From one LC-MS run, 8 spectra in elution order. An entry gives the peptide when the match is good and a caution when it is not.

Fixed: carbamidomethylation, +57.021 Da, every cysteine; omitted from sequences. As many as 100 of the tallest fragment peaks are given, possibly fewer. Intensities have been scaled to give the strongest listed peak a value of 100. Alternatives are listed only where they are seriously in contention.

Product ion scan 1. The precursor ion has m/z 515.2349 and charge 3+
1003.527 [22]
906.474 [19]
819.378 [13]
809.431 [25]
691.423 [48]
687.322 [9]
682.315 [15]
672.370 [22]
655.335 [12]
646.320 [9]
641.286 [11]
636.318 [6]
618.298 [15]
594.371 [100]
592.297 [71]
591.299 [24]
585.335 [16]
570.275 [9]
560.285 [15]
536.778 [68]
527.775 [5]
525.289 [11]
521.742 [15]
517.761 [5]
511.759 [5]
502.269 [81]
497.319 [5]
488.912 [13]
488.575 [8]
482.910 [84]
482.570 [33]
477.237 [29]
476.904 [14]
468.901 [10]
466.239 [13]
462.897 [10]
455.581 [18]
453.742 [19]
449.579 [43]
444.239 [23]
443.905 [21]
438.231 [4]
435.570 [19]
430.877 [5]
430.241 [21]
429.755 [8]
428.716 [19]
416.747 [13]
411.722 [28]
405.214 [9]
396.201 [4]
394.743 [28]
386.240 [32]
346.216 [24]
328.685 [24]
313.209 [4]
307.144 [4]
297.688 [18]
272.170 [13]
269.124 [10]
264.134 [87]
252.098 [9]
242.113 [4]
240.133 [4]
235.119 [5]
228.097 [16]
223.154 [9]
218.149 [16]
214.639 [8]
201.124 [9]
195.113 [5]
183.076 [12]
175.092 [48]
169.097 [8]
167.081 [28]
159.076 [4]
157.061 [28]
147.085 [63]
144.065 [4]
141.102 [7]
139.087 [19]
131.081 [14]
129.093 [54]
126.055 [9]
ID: SSAQS[Phospho]PPHSAGAPAAK
Conf.: 80%
Lower-ranked matches: SS[Phospho]AQSPPHSAGAPAAK (10%); S[Phospho]SAQSPPHSAGAPAAK (5%)
Precursor neutral mass: 1542.683 Da
Peak labels for the leading candidate:
| m/z | ion |
|---|---|
| 502.269 | y11²⁺ |
| 536.778 | y12-H3PO4²⁺ |
| 482.570 | parent-H3PO4³⁺ |
| 386.240 | y4 |
| 157.061 | b2-H2O |
| 809.431 | y9 |
| 672.370 | y8 |
| 1003.527 | y11 |
| 906.474 | y10 |
| 453.742 | y10²⁺ |
| 218.149 | y2 |
| 585.335 | y7 |
| 228.097 | b3-H2O |
| 655.335 | y8-NH3 |
| 641.286 | y13-NH3²⁺ |
| 201.124 | y2-NH3 |
| 405.214 | y9²⁺ |
| 636.318 | y14-H3PO4²⁺ |
| 240.133 | int(APA) |

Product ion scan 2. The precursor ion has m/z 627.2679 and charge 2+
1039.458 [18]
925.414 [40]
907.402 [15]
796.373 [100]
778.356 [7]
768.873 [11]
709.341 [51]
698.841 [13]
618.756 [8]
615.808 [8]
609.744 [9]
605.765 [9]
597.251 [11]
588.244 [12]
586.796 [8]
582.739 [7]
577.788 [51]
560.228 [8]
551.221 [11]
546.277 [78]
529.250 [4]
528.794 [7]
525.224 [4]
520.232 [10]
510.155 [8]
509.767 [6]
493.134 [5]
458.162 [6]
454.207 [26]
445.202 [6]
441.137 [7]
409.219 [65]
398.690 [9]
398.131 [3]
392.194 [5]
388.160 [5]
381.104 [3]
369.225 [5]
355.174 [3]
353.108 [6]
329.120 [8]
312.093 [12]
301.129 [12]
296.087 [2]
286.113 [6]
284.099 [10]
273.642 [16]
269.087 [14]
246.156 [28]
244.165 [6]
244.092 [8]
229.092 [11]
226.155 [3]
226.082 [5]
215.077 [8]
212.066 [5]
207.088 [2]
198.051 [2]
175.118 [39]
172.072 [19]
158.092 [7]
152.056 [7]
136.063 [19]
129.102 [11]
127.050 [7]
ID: [Carbamyl]-GNNESYHYAR
Conf.: 90%
Chemical formula: C52H72N18O19 | Error: -0.7 ppm | Explained intensity: 65% | Precursor neutral mass: 1252.521 Da
Peak labels:
| m/z | ion |
|---|---|
| 796.373 | y6 |
| 546.277 | y4 |
| 409.219 | y3 |
| 709.341 | y5 |
| 925.414 | y7 |
| 175.118 | y1 |
| 246.156 | y2 |
| 454.207 | y7-H2O²⁺ |
| 1039.458 | y8 |
| 907.402 | y7-H2O |
| 301.129 | int(YH) |
| 312.093 | b3-NH3 |
| 551.221 | int(SYHY) |
| 229.092 | int(NN) |
| 520.232 | y8²⁺ |
| 398.690 | y6²⁺ |
| 329.120 | b3 |
| 215.077 | b2 |
| 618.756 | parent-NH3²⁺ |
| 244.092 | int(NE) |
| 778.356 | y6-H2O |
| 158.092 | y1-NH3 |
| 441.137 | b4-NH3 |
| 458.162 | b4 |
| 388.160 | int(SYH) |
| 226.082 | int(NE-H2O) |
| 392.194 | y3-NH3 |
| 529.250 | y4-NH3 |
| 355.174 | y5²⁺ |
| 198.051 | b2-NH3 |

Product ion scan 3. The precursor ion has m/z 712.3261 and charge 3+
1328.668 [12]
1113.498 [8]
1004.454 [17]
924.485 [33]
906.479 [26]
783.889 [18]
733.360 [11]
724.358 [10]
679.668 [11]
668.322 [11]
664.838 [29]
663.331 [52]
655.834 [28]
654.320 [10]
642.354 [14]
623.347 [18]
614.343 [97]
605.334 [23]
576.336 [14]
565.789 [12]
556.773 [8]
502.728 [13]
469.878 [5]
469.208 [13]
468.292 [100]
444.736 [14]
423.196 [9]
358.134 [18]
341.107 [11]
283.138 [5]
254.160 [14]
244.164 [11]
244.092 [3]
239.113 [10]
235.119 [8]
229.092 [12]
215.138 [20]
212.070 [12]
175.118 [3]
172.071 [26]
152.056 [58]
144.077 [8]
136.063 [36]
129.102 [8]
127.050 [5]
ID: NGGELTHPTHSPGQSS[Phospho]PRPV
Conf.: 50%
Lower-ranked matches: NGGELTHPTHS[Phospho]PGQSSPRPV (40%)
Precursor neutral mass: 2133.956 Da
Peak labels for the leading candidate:
| m/z | ion |
|---|---|
| 468.292 | y4 |
| 664.838 | y13-H3PO4²⁺ |
| 172.071 | b2 |
| 906.479 | y9-H3PO4 |
| 215.138 | y2 |
| 783.889 | y15-H3PO4²⁺ |
| 358.134 | b4 |
| 1004.454 | y9 |
| 254.160 | int(PR) |
| 502.728 | y9²⁺ |
| 229.092 | b3 |
| 1328.668 | y13-H3PO4 |
| 565.789 | y11-H3PO4²⁺ |
| 679.668 | parent-H3PO4³⁺ |
| 341.107 | b4-NH3 |
| 733.360 | y14-H3PO4²⁺ |
| 239.113 | int(TH) |
| 423.196 | int(PTHS) |
| 144.077 | a2 |
| 1113.498 | b11-H2O |
| 235.119 | int(HP) |
| 283.138 | int(PGQ) |
| 244.092 | int(GGE) |

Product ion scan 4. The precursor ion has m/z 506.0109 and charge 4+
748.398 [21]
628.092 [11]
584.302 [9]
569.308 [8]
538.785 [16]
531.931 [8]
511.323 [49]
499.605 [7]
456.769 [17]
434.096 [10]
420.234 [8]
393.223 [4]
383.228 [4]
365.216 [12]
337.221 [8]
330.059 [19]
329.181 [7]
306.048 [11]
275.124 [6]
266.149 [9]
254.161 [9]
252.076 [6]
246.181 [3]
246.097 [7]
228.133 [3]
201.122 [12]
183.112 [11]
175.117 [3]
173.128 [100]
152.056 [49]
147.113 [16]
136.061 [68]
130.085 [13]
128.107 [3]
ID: SLQVPRPS[Phospho]PGHHHPPAVK
Conf.: 90%
Chemical formula: C87H138N29O25P | Error: -0.6 ppm | Explained intensity: 54% | Precursor neutral mass: 2020.014 Da
Peak labels:
| m/z | ion |
|---|---|
| 173.128 | a2 |
| 511.323 | y5 |
| 748.398 | y14-H3PO4²⁺ |
| 538.785 | y10²⁺ |
| 147.113 | y1 |
| 130.085 | y1-NH3 |
| 201.122 | b2 |
| 365.216 | int(PPAV) |
| 183.112 | b2-H2O |
| 254.161 | int(PR) |
| 266.149 | int(PPA) |
| 531.931 | y14³⁺ |
| 329.181 | b3 |
| 275.124 | int(HH) |
| 393.223 | y7²⁺ |
| 246.181 | y2 |
| 228.133 | int(QV) |

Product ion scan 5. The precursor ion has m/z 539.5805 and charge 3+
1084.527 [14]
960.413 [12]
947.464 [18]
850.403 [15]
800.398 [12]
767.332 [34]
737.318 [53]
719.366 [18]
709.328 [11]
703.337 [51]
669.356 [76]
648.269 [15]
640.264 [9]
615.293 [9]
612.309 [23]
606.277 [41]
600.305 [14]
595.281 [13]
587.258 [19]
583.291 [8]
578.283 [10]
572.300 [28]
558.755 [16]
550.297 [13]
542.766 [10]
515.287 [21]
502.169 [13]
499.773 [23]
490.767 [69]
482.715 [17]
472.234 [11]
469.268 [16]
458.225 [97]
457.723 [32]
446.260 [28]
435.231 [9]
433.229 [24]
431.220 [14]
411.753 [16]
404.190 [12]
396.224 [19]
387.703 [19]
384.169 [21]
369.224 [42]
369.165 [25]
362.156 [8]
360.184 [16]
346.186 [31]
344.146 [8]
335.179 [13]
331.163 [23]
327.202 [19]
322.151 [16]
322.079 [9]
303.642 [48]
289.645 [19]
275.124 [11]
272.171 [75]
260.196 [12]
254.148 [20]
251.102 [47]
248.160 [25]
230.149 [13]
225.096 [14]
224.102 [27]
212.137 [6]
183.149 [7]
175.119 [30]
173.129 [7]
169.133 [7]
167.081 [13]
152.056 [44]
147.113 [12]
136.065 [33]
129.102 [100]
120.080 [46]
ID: IPSHHFMPGS[Phospho]PTKT
Conf.: 98%
Chemical formula: C69H106N19O22PS | Error: -1.3 ppm | Explained intensity: 34% | Precursor neutral mass: 1615.720 Da
Peak labels:
| m/z | ion |
|---|---|
| 669.356 | y7-H3PO4 |
| 737.318 | int(PSHHFM) |
| 703.337 | y13-H3PO4²⁺ |
| 120.080 | imm F |
| 606.277 | int(PSHHF) |
| 767.332 | y7 |
| 572.300 | b5 |
| 446.260 | y4 |
| 248.160 | y2 |
| 515.287 | y5-H3PO4 |
| 384.169 | y7²⁺ |
| 327.202 | int(PTK) |
| 947.464 | b8 |
| 719.366 | b6 |
| 322.151 | int(PSH) |
| 360.184 | b6²⁺ |
| 850.403 | b7 |
| 1084.527 | y10-H3PO4 |
| 335.179 | y7-H3PO4²⁺ |
| 230.149 | y2-H2O |
| 800.398 | y8-H3PO4 |
| 542.766 | y10-H3PO4²⁺ |
| 322.079 | int(PGS[Phospho]) |
| 435.231 | b4 |
| 344.146 | int(SHH-H2O) |
| 362.156 | int(SHH) |
| 183.149 | a2 |

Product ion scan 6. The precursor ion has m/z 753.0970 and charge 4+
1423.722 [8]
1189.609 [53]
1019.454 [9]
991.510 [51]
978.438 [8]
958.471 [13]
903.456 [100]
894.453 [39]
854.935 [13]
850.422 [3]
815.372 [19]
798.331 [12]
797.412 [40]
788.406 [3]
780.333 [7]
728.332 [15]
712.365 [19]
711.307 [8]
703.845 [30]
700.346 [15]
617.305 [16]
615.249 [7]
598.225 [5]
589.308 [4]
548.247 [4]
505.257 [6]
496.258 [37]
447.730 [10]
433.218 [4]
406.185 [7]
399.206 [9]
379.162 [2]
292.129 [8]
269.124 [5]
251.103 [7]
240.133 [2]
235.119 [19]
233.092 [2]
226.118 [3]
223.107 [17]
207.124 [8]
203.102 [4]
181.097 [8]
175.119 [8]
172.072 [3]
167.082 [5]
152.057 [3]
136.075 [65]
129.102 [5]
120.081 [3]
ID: YSPNNGLS[Phospho]YQPN[Deamidated]GLPHPTPPPPQHYR
Conf.: 90%
Chemical formula: C133H190N37O42P | Error: -0.6 ppm | Explained intensity: 85% | Precursor neutral mass: 3008.359 Da
Peak labels:
| m/z | ion |
|---|---|
| 903.456 | y16²⁺ |
| 136.075 | imm Y |
| 1189.609 | y10 |
| 991.510 | y8 |
| 797.412 | y6 |
| 894.453 | y7 |
| 496.258 | y8²⁺ |
| 703.845 | y12-NH3²⁺ |
| 815.372 | b8-H3PO4 |
| 235.119 | int(PH) |
| 712.365 | y12²⁺ |
| 223.107 | a2 |
| 617.305 | int(PN[Deamidated]GLPH) |
| 728.332 | b7-H2O |
| 700.346 | y5 |
| 854.935 | y15²⁺ |
| 447.730 | y7²⁺ |
| 399.206 | y6²⁺ |
| 207.124 | int(PH-CO) |
| 978.438 | b9-H3PO4 |
| 292.129 | int(YQ) |
| 1423.722 | y12 |
| 175.119 | y1 |
| 251.103 | b2 |
| 615.249 | b6-H2O |
| 433.218 | int(PHPT) |
| 226.118 | int(QP) |
| 172.072 | int(NG) |
| 788.406 | y14-H2O²⁺ |
| 233.092 | b2-H2O |

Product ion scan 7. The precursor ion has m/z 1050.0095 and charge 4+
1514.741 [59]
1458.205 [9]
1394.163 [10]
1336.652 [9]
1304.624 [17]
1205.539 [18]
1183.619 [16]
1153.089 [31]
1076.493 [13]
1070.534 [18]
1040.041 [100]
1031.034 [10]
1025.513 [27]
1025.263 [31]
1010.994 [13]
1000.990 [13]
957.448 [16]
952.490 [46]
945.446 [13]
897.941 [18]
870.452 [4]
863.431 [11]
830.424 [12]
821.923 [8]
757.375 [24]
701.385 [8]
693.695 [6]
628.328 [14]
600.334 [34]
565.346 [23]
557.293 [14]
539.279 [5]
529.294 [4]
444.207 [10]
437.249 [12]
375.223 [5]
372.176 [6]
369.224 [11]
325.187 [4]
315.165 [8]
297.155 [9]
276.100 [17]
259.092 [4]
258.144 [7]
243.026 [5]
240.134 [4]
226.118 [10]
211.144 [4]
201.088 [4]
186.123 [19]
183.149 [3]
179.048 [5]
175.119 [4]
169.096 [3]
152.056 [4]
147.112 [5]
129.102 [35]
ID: QPAPFSDEIEVDFSKPYVRVTM[Oxidation]EEASRGTPCERPVR via the M+1 peak
Conf.: 55%
Precursor neutral mass: 4196.009 Da (M+1 peak)
Peak labels:
| m/z | ion |
|---|---|
| 1514.741 | y13 |
| 1153.089 | b20²⁺ |
| 186.123 | y3²⁺ |
| 226.118 | b2 |
| 297.155 | b3 |
| 175.119 | y1 |

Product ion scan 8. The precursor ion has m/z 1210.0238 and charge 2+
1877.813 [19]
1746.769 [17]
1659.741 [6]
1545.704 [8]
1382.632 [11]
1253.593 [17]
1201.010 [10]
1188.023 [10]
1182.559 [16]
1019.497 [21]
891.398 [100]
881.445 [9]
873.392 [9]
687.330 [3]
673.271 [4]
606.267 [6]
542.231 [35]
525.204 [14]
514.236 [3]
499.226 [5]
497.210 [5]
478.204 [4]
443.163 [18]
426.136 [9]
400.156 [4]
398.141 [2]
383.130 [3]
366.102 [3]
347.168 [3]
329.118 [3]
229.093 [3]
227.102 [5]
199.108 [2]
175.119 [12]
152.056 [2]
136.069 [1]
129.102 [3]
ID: [Carbamyl]-GNNNVMSNYEAYKPSTGAMGDR
Conf.: 85%
Chemical formula: C98H151N31O37S2 | Error: +0.1 ppm | Explained intensity: 86% | Precursor neutral mass: 2418.033 Da
Peak labels:
| m/z | ion |
|---|---|
| 891.398 | y9 |
| 542.231 | b5 |
| 1019.497 | y10 |
| 1877.813 | y17 |
| 443.163 | b4 |
| 1746.769 | y16 |
| 1253.593 | y12 |
| 1182.559 | y11 |
| 525.204 | b5-NH3 |
| 175.119 | y1 |
| 1382.632 | y13 |
| 1201.010 | parent-H2O²⁺ |
| 426.136 | b4-NH3 |
| 873.392 | y9-H2O |
| 1545.704 | y14 |
| 606.267 | y6 |
| 1659.741 | y15 |
| 478.204 | y4 |
| 673.271 | b6 |
| 347.168 | y3 |
| 514.236 | a5 |
| 329.118 | b3 |
| 229.093 | int(NN) |

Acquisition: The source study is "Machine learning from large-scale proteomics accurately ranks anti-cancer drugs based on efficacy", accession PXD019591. The sample analysed here came from Homo sapiens. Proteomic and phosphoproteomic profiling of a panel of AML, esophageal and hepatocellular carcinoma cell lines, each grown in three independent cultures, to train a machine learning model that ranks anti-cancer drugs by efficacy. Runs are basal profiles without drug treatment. Sample details: material: cancer cell line. Digestion of the proteins employed trypsin. MS instrument: Q Exactive Plus.